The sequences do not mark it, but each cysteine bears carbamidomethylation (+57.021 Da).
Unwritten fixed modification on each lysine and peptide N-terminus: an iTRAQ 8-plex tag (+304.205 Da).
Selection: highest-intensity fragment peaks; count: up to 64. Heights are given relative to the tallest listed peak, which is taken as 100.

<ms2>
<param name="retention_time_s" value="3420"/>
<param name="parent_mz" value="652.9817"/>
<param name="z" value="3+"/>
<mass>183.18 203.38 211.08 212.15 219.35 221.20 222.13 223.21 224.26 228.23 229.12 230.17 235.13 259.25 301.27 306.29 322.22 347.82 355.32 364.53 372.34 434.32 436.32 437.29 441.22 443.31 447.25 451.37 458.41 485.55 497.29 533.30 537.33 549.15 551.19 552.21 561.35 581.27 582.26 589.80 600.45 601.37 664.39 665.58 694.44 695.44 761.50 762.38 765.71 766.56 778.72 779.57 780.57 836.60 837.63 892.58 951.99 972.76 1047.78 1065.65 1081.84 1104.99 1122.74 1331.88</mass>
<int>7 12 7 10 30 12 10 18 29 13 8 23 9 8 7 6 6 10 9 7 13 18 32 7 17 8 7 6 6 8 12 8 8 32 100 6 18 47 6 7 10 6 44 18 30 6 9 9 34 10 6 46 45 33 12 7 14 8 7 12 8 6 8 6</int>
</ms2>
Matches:
#1 EM[Oxidation]LAADNLDIDNM[Oxidation]R | 0.99
Modified residues: oxidation on M2 and oxidation on M13 | Chemical formula: C72[13C]7H133N22[15N]O30S2 | Monoisotopic mass: 1955.9235 Da | Intensity explained: 48% | Bonds covered: 9 of 13 | Protein match: Pseudouridylate synthase 7 homolog (Pus7, A0A8I5ZQ13) | Precursor neutral mass: 1955.923 Da | Order taken from the database: M2-L3, D6-N7, M13-R14
Assignments: 322.22: y2, 436.32: y3, 551.19: y4, 664.39: y5, 779.57: y6, 892.58: y7, 561.35: y9++, 434.32: b1, 694.44: b3, 347.82: b3++, 836.60: b5, 1065.65: b7, 589.80: b8++, 581.27: b2 or b8-H2O++, 761.50: b11++ or y6-H2O, 762.38: y6-NH3 or y13++, 437.29: y3 M+1, 552.21: y4 M+1, 665.58: y5 M+1, 695.44: b3 M+1, 837.63: b5 M+1

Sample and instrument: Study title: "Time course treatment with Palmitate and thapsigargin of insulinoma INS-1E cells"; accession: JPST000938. Source species: Rattus rattus. The proteins were cleaved with trypsin. Precursors were fragmented using CID; instrument: LTQ Orbitrap Velos. Expect fragment mass errors of up to 0.5 m/z.